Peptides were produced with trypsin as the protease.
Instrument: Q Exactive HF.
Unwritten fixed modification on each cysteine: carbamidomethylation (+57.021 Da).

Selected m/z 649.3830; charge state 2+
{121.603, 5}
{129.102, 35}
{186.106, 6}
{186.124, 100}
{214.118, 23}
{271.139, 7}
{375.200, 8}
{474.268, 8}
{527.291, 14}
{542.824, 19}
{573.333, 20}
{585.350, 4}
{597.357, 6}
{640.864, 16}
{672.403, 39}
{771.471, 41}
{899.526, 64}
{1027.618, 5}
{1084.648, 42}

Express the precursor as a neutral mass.
The m/z less the proton mass (1.00728), all multiplied by 2, is 1296.751 Da.

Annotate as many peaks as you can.
186.12 a2 | 214.12 b2 | 271.14 b3 | 375.20 y3 | 474.27 y4 | 527.29 b5 | 542.82 y10 2+ | 573.33 y5 | 640.86 precursor-NH3 2+ | 672.40 y6 | 771.47 y7 | 899.53 y8 | 1027.62 y9 | 1084.65 y10

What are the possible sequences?
NVGKQVVVVARE
Estimated probability: 99%

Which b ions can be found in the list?
b2, b3 and b5.

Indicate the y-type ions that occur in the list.
y3, y4, y5, y6, y7, y8, y9 and y10.

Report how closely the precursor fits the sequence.
That is an error of 0.0 ppm, since the calculated m/z is 649.3830.